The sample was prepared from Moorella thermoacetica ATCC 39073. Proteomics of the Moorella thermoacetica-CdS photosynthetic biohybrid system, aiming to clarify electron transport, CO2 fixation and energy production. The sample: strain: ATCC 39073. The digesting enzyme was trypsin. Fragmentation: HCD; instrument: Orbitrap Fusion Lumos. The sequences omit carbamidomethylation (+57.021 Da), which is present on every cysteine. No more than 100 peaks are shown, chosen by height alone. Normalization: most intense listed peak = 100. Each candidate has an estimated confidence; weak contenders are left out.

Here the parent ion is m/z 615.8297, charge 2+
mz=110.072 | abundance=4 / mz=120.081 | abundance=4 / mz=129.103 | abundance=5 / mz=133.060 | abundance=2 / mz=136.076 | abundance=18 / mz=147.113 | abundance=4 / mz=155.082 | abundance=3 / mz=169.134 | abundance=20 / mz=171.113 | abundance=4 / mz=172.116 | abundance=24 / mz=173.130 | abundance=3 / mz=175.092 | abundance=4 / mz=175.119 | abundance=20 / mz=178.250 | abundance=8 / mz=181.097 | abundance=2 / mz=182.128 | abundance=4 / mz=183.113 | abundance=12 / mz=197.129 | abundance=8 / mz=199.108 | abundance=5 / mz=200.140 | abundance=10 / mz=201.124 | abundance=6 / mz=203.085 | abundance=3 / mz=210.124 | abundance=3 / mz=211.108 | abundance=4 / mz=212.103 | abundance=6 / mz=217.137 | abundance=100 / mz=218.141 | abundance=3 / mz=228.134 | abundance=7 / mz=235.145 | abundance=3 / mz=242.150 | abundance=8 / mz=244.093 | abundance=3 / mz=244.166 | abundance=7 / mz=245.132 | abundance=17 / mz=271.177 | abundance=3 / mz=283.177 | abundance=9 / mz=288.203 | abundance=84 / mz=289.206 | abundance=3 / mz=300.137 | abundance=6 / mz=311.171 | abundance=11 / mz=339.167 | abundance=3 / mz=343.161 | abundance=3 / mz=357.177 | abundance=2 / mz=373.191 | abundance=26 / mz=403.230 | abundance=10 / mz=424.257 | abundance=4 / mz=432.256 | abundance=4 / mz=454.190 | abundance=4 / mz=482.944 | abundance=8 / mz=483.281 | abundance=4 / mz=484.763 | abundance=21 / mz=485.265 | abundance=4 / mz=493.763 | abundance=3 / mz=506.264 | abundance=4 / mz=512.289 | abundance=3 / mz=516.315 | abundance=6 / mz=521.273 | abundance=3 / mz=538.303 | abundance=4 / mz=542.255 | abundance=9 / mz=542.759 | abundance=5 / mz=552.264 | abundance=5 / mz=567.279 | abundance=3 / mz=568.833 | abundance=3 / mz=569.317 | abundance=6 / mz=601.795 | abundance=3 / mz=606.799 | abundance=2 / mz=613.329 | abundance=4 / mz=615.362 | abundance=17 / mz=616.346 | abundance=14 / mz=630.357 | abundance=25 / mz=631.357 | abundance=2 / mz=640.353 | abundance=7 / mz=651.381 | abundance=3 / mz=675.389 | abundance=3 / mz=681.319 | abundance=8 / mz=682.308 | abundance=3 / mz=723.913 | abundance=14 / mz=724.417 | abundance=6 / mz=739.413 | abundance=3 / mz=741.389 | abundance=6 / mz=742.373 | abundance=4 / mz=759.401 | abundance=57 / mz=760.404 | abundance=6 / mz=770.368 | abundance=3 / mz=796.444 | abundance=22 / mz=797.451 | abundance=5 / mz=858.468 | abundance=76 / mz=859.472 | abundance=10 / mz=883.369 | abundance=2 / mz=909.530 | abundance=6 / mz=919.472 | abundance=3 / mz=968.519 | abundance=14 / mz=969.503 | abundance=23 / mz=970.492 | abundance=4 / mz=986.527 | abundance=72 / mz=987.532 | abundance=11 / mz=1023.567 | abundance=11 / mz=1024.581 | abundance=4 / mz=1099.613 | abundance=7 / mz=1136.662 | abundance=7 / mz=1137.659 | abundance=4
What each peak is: 175.12 (y1), 200.14 (int QV-CO), 217.14 (a2), 218.14 (a2 iso1), 228.13 (int QV), 242.15 (int IQ), 244.09 (int EN), 245.13 (b2), 271.18 (y2-NH3), 288.20 (y2), 289.21 (y2 iso1), 339.17 (int QVE-H2O), 343.16 (int VEN), 357.18 (int QVE), 373.19 (b3), 403.23 (y3), 484.76 (y8-H2O^2+), 485.27 (y8-H2O^2+ iso1), 493.76 (y8^2+), 516.32 (y4), 613.33 (y5-NH3), 630.36 (y5), 631.36 (y5 iso1), 741.39 (y6-H2O), 742.37 (y6-NH3), 759.40 (y6), 760.40 (y6 iso1), 858.47 (y7), 859.47 (y7 iso1), 968.52 (y8-H2O), 969.50 (y8-NH3), 986.53 (y8), 987.53 (y8 iso1), 1099.61 (y9)
Possible identities:
1. MIQVENLDIR - confident
PTMs: none | Molecular formula: C52H91N15O17S | Error: +0.8 ppm | Backbone bonds with an ion: 9 of 9 | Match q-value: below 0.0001
Probable second peptide in the scan: MAPVPGGVINIGVAHGSLR [z=3] - 203.09 (b2), 300.14 (b3), 432.26 (y4), 569.32 (y5), 640.35 (y6), 796.44 (y8), 909.53 (y9), 1023.57 (y10)